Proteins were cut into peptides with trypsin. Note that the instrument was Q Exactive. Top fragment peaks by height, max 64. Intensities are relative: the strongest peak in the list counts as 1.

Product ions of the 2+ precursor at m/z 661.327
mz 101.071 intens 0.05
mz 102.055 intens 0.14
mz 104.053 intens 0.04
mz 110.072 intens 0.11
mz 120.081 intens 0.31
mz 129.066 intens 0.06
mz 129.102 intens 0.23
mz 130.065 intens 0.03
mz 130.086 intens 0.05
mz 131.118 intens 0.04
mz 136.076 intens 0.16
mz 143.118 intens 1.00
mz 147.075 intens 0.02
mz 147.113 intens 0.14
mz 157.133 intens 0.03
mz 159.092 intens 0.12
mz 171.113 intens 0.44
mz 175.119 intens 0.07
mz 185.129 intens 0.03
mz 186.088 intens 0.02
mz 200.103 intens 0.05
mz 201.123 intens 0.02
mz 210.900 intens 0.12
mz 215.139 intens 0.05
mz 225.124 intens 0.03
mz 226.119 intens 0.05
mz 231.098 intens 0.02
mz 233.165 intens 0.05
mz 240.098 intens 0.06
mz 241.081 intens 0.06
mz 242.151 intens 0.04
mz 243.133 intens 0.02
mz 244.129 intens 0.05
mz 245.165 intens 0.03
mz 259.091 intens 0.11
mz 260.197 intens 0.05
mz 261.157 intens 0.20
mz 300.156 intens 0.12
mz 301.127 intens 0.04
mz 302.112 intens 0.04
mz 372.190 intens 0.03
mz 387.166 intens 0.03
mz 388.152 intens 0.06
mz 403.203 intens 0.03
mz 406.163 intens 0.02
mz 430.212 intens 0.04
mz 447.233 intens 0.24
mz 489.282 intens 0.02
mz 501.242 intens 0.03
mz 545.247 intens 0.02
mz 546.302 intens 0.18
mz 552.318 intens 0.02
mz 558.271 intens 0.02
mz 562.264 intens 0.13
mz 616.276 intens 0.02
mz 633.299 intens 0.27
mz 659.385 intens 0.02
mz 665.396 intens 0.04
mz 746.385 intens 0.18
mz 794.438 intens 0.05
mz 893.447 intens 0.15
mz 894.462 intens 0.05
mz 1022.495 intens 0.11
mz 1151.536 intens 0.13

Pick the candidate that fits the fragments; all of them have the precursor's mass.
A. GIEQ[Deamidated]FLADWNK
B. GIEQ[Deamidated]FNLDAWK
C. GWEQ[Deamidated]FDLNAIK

Candidate A.

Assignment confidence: 99%
Annotation: 102.055 imm E, 120.081 imm F, 129.102 y1-H2O, 130.086 y1-NH3, 143.118 a2, 147.113 y1, 157.133 internal LA-CO, 159.092 imm W, 171.113 b2, 185.129 internal LA, 215.139 internal IE-CO, 225.124 internal IE-H2O, 231.098 internal EQ[Deamidated]-CO, 241.081 internal EQ[Deamidated]-H2O, 243.133 internal IE, 244.129 y2-NH3, 259.091 internal EQ[Deamidated], 261.157 y2, 300.156 b3, 301.127 internal WN, 302.112 internal DW, 388.152 internal EQ[Deamidated]F-H2O, 406.163 internal EQ[Deamidated]F, 430.212 y3-NH3, 447.233 y3, 562.264 y4, 616.276 y5-NH3, 633.299 y5, 746.385 y6, 893.447 y7, 1022.495 y8, 1151.536 y9